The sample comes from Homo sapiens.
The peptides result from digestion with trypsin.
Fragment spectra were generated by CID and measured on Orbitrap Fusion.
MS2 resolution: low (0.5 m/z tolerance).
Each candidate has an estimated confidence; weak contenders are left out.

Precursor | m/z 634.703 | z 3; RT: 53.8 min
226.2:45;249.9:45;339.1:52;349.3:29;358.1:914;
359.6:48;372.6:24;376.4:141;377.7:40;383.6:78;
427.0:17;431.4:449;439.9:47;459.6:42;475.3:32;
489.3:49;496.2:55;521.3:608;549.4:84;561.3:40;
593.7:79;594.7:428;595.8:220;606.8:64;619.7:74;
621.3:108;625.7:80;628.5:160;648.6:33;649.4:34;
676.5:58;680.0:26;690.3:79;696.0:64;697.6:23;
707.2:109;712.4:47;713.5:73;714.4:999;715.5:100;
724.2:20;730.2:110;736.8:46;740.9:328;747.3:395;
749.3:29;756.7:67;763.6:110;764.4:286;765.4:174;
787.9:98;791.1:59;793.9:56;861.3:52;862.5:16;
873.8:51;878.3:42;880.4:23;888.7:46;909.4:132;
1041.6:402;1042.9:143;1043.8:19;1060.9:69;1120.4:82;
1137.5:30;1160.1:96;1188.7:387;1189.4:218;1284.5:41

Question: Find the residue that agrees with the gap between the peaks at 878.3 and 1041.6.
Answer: Gap of 163.3 observed, consistent with residue mass 163.1 for tyrosine (Y).

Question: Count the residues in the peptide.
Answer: Residues: 11.

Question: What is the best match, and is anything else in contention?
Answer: (tmt)-QPYFIYFPQIK(tmt)
Chance of being right: 99%

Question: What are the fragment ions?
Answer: 376.4: y1; 489.3: y2; 714.4: y4; 431.4: y5++; 358.1: b1; 878.3: b5; 439.9: b5++; 1041.6: b6; 521.3: b6++; 1188.7: b7; 594.7: b7++; 707.2: b9++; 747.3: b4-H2O; 764.4: b10++ or y10-NH3++; 715.5: y4 isotope